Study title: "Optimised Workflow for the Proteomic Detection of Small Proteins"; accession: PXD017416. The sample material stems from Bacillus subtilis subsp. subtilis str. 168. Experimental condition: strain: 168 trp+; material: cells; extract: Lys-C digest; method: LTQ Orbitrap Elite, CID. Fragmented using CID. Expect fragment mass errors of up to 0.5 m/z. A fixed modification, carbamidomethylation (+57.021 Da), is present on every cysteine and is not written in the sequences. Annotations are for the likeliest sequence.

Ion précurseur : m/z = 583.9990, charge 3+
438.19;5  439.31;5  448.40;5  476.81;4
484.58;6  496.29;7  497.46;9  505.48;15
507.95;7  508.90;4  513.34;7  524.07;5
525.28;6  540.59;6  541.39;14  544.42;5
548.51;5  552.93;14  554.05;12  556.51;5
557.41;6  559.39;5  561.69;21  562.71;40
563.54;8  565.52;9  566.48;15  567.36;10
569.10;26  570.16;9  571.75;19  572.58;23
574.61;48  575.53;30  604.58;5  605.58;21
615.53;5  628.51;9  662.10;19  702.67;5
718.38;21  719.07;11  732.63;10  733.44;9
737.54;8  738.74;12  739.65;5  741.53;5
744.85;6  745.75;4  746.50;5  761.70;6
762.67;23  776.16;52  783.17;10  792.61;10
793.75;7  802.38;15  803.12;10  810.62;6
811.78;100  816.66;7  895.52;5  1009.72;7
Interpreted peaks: 574.61 = y5 | 737.54 = y6 +Y | 895.52 = y8 +GT | 476.81 = y9^2 +G | 505.48 = y10^2 +G | 561.69 = y11^2 +I | 605.58 = y12^2 +S | 662.10 = y13^2 +I | 718.38 = y14^2 +L | 776.16 = y15^2 +D | 811.78 = y16^2 +A | 541.39 = b5 | 628.51 = b6 +S | 741.53 = b7 +I | 802.38 = b16^2 or y16-18^2
Possible peptides:
* KADLISIGGGTYARSLK | 99%
Modified residues: none | Molecular formula: C77H132N22O24 | Precursor mass error: -1.9 ppm | Matched intensity: 43% | Cleavages seen: 11 of 16 | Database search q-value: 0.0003 | Protein: Putative dipeptidase YtjP (ytjP, O34944) | Protein positions: 403-419 | Measured neutral mass: 1748.975 Da